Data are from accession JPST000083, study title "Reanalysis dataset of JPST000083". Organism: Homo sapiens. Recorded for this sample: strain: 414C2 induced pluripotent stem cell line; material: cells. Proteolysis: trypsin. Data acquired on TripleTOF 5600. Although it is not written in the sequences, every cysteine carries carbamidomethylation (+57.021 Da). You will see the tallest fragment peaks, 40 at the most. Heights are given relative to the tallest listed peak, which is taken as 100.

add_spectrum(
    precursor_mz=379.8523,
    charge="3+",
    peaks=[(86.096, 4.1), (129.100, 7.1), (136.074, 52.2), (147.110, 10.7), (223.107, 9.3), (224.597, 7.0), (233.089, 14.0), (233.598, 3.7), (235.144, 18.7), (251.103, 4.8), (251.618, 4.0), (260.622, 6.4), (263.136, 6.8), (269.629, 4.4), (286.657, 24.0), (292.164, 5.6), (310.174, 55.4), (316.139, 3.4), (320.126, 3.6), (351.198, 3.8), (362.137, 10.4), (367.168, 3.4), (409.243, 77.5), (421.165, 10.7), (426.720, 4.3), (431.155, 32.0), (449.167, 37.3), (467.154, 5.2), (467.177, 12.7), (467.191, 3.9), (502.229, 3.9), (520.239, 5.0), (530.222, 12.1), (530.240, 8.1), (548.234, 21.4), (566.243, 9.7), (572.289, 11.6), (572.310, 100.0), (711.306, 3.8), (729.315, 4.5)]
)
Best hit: ESYSVYVYK [confident]
Modified residues: none | Mass error: -3.4 ppm | Bond coverage: 5 of 8
What each peak is:
136.074	Imm-Y
147.110	y1+
223.107	int. SY-CO
233.089	int. SY-H2O
235.144	int. VY-CO
251.103	int. SY
263.136	int. VY
286.657	y4++
292.164	y2-H2O+
310.174	y2+
362.137	b3-H2O+
409.243	y3+
449.167	b4-H2O+
467.177	b4+
548.234	b5-H2O+
566.243	b5+
572.310	y4+
711.306	b6-H2O+
729.315	b6+